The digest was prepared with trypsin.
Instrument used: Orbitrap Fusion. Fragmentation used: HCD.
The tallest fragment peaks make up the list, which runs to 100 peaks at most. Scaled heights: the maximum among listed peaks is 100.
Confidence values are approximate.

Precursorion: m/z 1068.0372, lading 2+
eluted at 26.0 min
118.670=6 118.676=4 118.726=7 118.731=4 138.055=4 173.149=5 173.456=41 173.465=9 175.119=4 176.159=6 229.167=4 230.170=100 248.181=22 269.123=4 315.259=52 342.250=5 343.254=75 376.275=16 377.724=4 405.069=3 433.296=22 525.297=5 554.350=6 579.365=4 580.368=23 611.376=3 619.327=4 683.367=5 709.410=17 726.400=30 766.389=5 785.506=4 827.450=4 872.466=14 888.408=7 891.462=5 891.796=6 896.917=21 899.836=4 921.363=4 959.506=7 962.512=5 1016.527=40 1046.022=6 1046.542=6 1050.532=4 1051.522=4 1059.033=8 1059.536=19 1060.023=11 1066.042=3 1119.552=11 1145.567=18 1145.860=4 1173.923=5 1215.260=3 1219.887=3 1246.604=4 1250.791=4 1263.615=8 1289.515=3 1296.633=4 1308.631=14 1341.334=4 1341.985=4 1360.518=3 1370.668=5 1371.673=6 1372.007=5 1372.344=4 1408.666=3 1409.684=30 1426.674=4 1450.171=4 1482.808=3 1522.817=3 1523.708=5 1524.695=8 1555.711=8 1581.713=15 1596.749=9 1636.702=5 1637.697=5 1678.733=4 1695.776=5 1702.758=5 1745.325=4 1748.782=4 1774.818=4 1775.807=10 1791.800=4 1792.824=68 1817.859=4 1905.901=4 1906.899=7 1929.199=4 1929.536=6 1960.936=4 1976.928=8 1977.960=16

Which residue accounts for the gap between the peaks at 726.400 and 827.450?
It works out to 101.050, which fits threonine (T) (residue mass 101.048).

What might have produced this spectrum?
[TMT6plex]-LPNGDTYEGSYEFGK[TMT6plex]
Certainty: firm
Runners-up: n/a

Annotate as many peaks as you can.
230.170 whole tag, 343.254 b1, 1792.824 y14, 315.259 a1, 1016.527 y7, 726.400 b5, 1409.684 y10, 580.368 y3, 433.296 y2, 896.917 y14^2+, 1059.536 p-NH3^2+, 1145.567 y8, 709.410 y4, 376.275 y1, 1581.713 y12, 872.466 y5, 1308.631 y9, 1119.552 b8, 1775.807 y14-NH3, 1555.711 b12, 1524.695 y11, 1059.033 p-H2O^2+, 1263.615 b10, 959.506 y6, 888.408 y14-NH3^2+, 554.350 b3, 1695.776 y13, 1702.758 b13, 1426.674 b11, 827.450 b6, 1774.818 y14-H2O, 1678.733 y13-NH3, 269.123 int PNG, 611.376 b4, 1408.666 b11-H2O

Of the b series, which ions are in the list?
b1, b3, b4, b5, b6, b8, b10, b11, b12 and b13.